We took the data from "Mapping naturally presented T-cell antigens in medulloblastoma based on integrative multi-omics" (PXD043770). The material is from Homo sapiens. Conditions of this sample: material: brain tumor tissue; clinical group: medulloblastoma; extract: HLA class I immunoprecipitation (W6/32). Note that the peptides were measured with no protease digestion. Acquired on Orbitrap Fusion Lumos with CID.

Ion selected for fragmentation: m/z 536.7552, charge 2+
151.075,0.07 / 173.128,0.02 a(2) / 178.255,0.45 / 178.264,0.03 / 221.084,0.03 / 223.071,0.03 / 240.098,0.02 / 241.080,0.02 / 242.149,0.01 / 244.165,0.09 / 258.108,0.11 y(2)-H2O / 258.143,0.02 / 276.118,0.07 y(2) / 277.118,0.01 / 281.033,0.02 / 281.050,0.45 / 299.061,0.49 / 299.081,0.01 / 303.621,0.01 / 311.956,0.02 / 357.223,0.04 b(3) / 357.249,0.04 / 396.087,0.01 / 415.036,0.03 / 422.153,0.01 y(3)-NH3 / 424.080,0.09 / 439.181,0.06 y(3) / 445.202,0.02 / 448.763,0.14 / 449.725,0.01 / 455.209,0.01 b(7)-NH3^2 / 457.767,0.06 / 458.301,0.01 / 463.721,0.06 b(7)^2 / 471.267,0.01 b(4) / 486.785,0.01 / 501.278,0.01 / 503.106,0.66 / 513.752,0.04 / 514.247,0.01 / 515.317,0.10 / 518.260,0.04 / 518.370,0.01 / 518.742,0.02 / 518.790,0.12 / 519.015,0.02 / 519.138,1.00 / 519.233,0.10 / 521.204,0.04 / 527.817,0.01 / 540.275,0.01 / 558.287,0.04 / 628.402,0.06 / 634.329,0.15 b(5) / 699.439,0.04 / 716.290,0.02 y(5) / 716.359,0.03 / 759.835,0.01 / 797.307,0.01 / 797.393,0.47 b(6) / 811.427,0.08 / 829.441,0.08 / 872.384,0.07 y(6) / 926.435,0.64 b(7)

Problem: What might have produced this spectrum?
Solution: SLRNYYEQ
Confidence: 0.99

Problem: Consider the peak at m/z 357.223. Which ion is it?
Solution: At m/z 357.223 the ion is b(3), which denotes the first 3 residues (SLR), charge 1+.